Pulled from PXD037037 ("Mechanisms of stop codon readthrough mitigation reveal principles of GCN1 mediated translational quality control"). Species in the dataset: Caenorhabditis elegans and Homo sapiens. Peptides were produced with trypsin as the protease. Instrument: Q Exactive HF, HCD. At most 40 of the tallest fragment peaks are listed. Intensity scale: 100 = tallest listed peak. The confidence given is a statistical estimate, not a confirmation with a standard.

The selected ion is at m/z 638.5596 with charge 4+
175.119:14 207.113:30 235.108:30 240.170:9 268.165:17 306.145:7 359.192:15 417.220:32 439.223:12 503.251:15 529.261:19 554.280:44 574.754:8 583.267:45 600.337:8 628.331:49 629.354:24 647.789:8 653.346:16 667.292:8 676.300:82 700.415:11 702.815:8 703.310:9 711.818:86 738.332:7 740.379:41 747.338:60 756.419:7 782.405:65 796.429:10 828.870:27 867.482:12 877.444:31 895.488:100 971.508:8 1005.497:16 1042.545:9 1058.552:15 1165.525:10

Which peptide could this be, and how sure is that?
KGDEVVPGLYAAGEC[+57.0215]GAHSVHGANR 99%

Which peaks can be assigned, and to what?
{"y1": 175.119, "internal YA-28": 207.113, "internal YA": 235.108, "internal PGL": 268.165, "internal YAA": 306.145, "y4": 417.220, "y8^2": 439.223, "y10^2": 503.251, "b5": 529.261, "y5": 554.280, "y11-17^2": 574.754, "y11^2": 583.267, "a6": 600.337, "b6": 628.331, "y12^2": 647.789, "y6": 653.346, "y13-18^2": 667.292, "y13^2": 676.300, "y14-18^2": 702.815, "y14-17^2": 703.310, "y14^2": 711.818, "y15-18^2": 738.332, "y7": 740.379, "y15^2": 747.338, "b8": 782.405, "y16^2": 828.870, "y8": 877.444, "b9": 895.488, "y10": 1005.497, "b10": 1058.552, "y11": 1165.525}

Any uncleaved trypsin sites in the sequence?
n = 1; after K1.

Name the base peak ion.
Ion b9 is the peak at m/z 895.488: the first 9 residues (KGDEVVPGL), charge 1+.

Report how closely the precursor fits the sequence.
Expected m/z 638.5581; deviation +2.3 ppm.

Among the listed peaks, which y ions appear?
y1, y4, y5, y6, y7, y8, y10, y11, y12, y13, y14, y15 and y16.